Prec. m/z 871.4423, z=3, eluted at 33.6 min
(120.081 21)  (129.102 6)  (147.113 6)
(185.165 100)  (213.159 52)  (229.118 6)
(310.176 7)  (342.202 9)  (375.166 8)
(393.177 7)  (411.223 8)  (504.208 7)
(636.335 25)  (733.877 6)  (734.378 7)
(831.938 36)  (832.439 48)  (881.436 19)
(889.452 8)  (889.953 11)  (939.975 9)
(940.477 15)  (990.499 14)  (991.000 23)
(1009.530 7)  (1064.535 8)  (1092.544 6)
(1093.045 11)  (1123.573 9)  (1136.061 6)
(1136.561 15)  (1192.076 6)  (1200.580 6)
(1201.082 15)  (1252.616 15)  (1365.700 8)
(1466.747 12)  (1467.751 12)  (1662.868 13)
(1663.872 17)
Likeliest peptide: LVESGFTTDPVTIENKGSTPQTYK 0.99
PTMs: none; Molecular formula: C115H182N28O41; Calculated monoisotopic mass: 2611.3017 Da; Share of listed intensity explained: 98%; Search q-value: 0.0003; Precursor neutral mass: 2611.305 Da; Order not fixed by the main ion series: L1-V2, G5-F6, P10-V11, G17-T19, P20-Q21
Matched peaks:
mz,ion
185.165,a2
213.159,b2
832.439,y15(2+) iso1
831.938,y15(2+)
636.335,y5
991.000,y18(2+) iso1
120.081,Imm-F
881.436,y8
1663.872,y15 iso1
940.477,y17(2+) iso1
1136.561,y21(2+) iso1
1201.082,y22(2+) iso1
1252.616,y11
990.499,y18(2+)
1662.868,y15
1467.751,y13 iso1
1466.747,y13
889.953,y16(2+) iso1
1093.045,b21-NH3(2+)
342.202,b3
939.975,y17(2+)
1123.573,y10
411.223,y3
1365.700,y12
375.166,internal QTY-H2O
889.452,y16(2+)
310.176,y2
393.177,internal QTY
1009.530,y9
734.378,b7
229.118,internal VE
1092.544,y20(2+)
147.113,y1
129.102,y1-H2O
1192.076,y22-NH3(2+)
1136.061,y21(2+)
1200.580,y22(2+)
733.877,y13(2+)

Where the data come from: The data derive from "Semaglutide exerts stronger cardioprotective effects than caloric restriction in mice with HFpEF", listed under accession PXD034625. Derived from Mus musculus. Sample conditions: material: blood plasma. The proteins had been digested by trypsin. For these spectra the fragmentation method was HCD.